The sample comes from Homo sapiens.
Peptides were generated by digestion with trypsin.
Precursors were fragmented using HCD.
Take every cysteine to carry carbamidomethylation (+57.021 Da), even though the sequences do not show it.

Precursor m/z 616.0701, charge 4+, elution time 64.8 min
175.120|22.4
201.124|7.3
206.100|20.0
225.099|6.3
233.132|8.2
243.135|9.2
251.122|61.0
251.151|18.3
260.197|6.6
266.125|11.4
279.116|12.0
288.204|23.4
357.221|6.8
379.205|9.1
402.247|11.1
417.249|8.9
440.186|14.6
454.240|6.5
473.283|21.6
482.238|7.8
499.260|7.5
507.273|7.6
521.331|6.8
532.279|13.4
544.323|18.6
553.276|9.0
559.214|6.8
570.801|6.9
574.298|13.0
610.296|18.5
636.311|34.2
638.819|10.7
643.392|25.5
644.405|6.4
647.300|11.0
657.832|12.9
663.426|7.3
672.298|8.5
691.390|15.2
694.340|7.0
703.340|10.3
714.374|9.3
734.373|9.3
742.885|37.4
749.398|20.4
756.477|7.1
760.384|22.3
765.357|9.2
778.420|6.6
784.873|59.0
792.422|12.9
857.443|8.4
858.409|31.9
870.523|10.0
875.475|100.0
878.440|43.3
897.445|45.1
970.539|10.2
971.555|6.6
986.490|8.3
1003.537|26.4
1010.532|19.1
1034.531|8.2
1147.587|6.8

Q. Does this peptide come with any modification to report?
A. Modifications to report: none.

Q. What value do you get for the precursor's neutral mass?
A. 2460.251 Da, found by subtracting 1.00728 from the m/z and multiplying the difference by 4.

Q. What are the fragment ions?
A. y1 (175.120), y3 (402.247), y4 (473.283), y5 (544.323), y6 (691.390), y7 (778.420), y8 (875.475), y9 (1003.537), y10++ (570.801), y12++ (657.832), y13++ (714.374), y14++ (742.885), y15++ (792.422), b2 (251.151), b3 (379.205), b4 (507.273), b5 (636.311), b6 (749.398), b7 (878.440), b9 (1034.531), y14-NH3++ (734.373), int IS (201.124), int SH (225.099), int EL (243.135), int HQ (266.125), int SSHQ (440.186)

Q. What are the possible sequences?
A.
* IHQQELEVGISSHQPSFAALNR (99%)
Likely also present: MFYEEHLHLDDEIR, charge 3, m/z 616.29; its peaks: b2 (279.116), y2 (288.204), y3 (417.249), y5 (647.300), y6 (760.384), y7 (897.445), y8 (1010.532), y9 (1147.587)